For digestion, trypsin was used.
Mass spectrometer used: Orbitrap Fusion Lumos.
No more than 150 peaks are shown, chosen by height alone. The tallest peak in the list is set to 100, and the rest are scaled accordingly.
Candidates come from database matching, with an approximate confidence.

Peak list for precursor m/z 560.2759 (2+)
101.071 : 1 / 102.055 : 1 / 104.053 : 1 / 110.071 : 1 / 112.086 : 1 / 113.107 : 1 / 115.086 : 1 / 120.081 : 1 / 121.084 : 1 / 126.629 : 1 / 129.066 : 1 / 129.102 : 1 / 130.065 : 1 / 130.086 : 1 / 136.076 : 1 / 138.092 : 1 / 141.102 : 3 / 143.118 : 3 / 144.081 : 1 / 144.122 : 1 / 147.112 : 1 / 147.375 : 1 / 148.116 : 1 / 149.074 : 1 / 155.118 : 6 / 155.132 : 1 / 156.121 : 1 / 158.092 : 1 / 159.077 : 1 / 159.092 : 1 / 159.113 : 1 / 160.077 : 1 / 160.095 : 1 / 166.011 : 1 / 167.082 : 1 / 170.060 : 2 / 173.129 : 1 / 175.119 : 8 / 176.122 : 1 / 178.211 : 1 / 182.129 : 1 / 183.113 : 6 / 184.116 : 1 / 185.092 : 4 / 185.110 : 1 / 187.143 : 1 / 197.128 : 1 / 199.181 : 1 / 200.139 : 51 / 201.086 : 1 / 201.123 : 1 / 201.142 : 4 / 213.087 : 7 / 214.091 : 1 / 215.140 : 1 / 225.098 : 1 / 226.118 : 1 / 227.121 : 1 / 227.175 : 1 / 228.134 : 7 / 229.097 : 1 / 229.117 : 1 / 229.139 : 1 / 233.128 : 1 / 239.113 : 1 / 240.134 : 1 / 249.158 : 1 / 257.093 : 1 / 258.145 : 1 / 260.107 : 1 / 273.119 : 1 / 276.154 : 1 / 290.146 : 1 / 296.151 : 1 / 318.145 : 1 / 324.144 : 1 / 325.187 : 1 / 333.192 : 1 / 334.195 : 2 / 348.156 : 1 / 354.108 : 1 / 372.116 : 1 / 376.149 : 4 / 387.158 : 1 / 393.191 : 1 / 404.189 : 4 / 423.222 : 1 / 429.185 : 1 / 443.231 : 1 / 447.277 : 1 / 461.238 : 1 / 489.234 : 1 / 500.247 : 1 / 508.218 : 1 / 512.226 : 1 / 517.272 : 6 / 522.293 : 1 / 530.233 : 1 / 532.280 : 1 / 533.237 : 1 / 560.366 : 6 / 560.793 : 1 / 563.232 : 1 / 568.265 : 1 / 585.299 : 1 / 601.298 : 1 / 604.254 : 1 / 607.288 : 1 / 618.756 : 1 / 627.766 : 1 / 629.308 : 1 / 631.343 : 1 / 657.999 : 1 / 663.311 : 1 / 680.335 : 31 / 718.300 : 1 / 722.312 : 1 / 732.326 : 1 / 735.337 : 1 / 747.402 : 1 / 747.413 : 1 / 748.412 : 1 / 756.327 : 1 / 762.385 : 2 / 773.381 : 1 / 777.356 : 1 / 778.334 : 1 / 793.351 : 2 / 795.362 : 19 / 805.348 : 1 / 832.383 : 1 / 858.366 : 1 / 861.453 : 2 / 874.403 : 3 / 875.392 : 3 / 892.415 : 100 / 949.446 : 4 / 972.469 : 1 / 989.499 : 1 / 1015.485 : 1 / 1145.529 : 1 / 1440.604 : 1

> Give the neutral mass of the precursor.
1118.537 Da, calculated as (m/z − 1.00728) × 2.

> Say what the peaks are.
y1 = 175.119, y2 = 290.146, y3 = 404.189, y4 = 517.272, y5 = 680.335, y6 = 795.362, y7 = 892.415, b2 = 228.134, b3 = 325.187, y1-NH3 = 158.092, y2-NH3 = 273.119, y3-NH3 = 387.158, y4-NH3 = 500.247, y5-NH3 = 663.311, y6-H2O = 777.356, y6-NH3 = 778.334, y7-H2O = 874.403, y7-NH3 = 875.392, a2 = 200.139, internal PD-CO = 185.092, internal PD = 213.087, internal PDY = 376.149, internal IPDY = 489.234, internal PDYLND = 718.300, Imm-R-NH3 = 112.086, Imm-Y = 136.076, y1 13C = 176.122, a2 13C = 201.142, internal PD 13C = 214.091, b2 13C = 229.139

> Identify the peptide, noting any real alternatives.
NIPDYLNDR, probability 99%